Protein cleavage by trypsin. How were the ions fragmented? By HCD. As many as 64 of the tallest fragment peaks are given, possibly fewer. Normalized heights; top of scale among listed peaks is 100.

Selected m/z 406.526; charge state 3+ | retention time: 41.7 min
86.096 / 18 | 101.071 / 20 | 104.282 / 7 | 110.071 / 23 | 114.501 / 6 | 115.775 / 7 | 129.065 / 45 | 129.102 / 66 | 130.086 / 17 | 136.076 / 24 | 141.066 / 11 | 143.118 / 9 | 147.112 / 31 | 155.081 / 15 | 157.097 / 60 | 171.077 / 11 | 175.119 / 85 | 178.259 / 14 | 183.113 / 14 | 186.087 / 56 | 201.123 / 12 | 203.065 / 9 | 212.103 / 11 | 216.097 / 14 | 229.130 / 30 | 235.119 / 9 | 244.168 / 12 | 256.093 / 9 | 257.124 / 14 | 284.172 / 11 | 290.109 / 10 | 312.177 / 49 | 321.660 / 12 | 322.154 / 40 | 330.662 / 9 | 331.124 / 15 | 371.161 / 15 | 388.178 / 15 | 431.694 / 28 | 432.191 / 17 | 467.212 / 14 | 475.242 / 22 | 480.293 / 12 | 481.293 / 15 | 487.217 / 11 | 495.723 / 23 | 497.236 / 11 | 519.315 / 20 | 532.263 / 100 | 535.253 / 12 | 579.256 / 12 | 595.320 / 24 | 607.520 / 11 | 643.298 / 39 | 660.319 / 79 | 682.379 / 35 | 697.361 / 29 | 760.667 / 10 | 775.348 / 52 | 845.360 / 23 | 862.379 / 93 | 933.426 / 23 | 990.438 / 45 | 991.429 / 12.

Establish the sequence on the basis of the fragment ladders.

The precursor ion at m/z 406.526 carries charge 3+, so its neutral mass is 1216.556 Da.

Here is the y series, read from the C-terminus and starting from water plus a proton (19.018):
y1 175.119: +156.101 = R
y2 312.177: +137.058 = H
y3 475.242: +163.065 = Y
y4 532.263: +57.021 = G
y5 660.319: +128.056 = Q
y6 775.348: +115.029 = D
y7 862.379: +87.031 = S
y8 933.426: +71.047 = A
y9 990.438: +57.012 = G
Mass difference, last y ion to MH+: 227.13 = a gap that fits A + R, or L/I + N, or Q + V (order open)

From these steps alone: {227.13}GASDQGYHR.

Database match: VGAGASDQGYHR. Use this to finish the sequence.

VGA weighs 227.127, for the gap of 227.13.
Total: 1216.558 Da calculated, 1216.556 Da from the precursor.

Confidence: 0.99
Assignments:
* 101.071 = immonium Q
* 110.071 = immonium H
* 129.065 = internal GA
* 129.102 = a2
* 136.076 = immonium Y
* 157.097 = b2
* 175.119 = y1
* 186.087 = internal QG
* 203.065 = internal SD
* 216.097 = internal GAS
* 257.124 = internal GAGA
* 312.177 = y2
* 322.154 = y5-17(2+)
* 330.662 = y5(2+)
* 331.124 = internal SDQ
* 388.178 = y6(2+)
* 431.694 = y7(2+)
* 467.212 = y8(2+)
* 475.242 = y3
* 495.723 = y9(2+)
* 532.263 = y4
* 643.298 = y5-17
* 660.319 = y5
* 775.348 = y6
* 845.360 = y7-17
* 862.379 = y7
* 933.426 = y8
* 990.438 = y9